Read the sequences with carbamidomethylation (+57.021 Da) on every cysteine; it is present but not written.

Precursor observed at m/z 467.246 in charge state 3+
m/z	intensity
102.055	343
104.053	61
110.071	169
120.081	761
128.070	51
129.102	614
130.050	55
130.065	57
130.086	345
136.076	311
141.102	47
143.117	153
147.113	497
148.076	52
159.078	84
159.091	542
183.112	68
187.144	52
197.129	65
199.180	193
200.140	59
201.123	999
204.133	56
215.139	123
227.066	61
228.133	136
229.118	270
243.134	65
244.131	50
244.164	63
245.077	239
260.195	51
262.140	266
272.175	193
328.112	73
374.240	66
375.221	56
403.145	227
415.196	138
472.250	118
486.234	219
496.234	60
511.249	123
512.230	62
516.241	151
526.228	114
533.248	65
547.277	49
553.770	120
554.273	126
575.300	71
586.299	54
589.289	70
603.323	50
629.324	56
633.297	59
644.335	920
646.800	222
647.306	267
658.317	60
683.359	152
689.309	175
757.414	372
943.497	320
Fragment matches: 102.055 = imm. E, 129.102 = y1-H2O, 130.086 = y1-NH3, 147.113 = y1, 159.091 = imm. W, 201.123 = a2, 227.066 = ED-H2O internal, 229.118 = b2, 244.131 = y2-H2O, 245.077 = ED internal, 262.140 = y2, 415.196 = DIW internal, 472.250 = y7^2+, 547.277 = y4, 586.299 = y9^2+, 644.335 = y5, 757.414 = y6, 943.497 = y7
Best candidate: VEDIWIPREDK - confident, 99%
Elemental formula: C63H98N16O20
Calculated mass: 1398.7143 Da
Explained intensity: 53%
Bond coverage: 7 of 10
Measured neutral mass: 1398.716 Da

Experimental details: The analysed material came from Homo sapiens. Conditions of this sample: material: colorectal tissue, microdissected cells (FFPE); clinical group: cancer. Digestion of the proteins employed trypsin. Peptide fragmentation: HCD.